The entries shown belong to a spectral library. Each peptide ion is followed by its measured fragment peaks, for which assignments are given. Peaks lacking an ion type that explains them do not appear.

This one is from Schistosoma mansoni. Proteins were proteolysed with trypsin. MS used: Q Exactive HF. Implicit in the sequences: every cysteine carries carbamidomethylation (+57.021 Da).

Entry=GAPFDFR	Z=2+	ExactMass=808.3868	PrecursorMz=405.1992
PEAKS
- (70.066,100%) <immonium P>
- (101.071,19%) <a2+>
- (120.081,19%) <immonium F>
- (129.065,4%) <b2+>
- (175.119,17%) <y1+>
- (217.132,20%) <int(PF-CO)>
- (245.127,2%) <int(PF)>
- (305.159,4%) <y2-NH3+>
- (322.187,69%) <y2+>
- (341.170,7%) <y5++>
- (437.213,22%) <y3+>
- (584.280,40%) <y4+>
- (681.334,7%) <y5+>
END
How sure: 0.99

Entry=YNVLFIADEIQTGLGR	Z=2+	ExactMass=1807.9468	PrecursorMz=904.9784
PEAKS
- (136.076,26%) <immonium Y>
- (175.119,4%) <y1+>
- (232.139,3%) <y2+>
- (278.113,73%) <b2+>
- (327.202,4%) <int(NVL)>
- (377.180,35%) <b3+>
- (402.245,4%) <y4+>
- (490.265,4%) <b4+>
- (503.290,6%) <y5+>
- (744.438,6%) <y7+>
- (873.474,34%) <y8+>
- (988.510,34%) <y9+>
- (1059.543,100%) <y10+>
- (1172.624,85%) <y11+>
- (1319.693,90%) <y12+>
- (1432.777,43%) <y13+>
- (1531.845,10%) <y14+>
END
How sure: 0.99